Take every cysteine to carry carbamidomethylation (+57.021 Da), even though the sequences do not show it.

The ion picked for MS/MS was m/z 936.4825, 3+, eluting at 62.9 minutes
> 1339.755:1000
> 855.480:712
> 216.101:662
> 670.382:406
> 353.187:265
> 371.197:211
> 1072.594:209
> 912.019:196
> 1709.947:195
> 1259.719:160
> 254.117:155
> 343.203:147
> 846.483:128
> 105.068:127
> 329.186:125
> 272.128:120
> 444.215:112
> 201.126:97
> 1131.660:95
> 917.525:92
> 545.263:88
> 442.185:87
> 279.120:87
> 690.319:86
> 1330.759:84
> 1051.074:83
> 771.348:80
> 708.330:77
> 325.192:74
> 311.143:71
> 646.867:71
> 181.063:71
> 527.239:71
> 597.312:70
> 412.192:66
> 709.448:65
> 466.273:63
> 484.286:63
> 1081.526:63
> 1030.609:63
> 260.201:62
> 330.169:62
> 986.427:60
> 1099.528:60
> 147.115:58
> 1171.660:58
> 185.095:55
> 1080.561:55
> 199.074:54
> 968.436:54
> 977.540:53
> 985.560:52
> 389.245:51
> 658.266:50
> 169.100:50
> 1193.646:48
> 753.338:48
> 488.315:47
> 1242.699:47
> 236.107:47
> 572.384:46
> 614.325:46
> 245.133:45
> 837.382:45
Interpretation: no confident match

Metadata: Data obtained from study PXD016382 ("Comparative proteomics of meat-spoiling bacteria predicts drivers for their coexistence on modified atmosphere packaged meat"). Recorded for this sample: material: bacterial cells; medium: meat simulation medium; time: exponential growth phase. The protease here was trypsin. The instrument in this experiment was Q Exactive HF-X; ions were fragmented by HCD.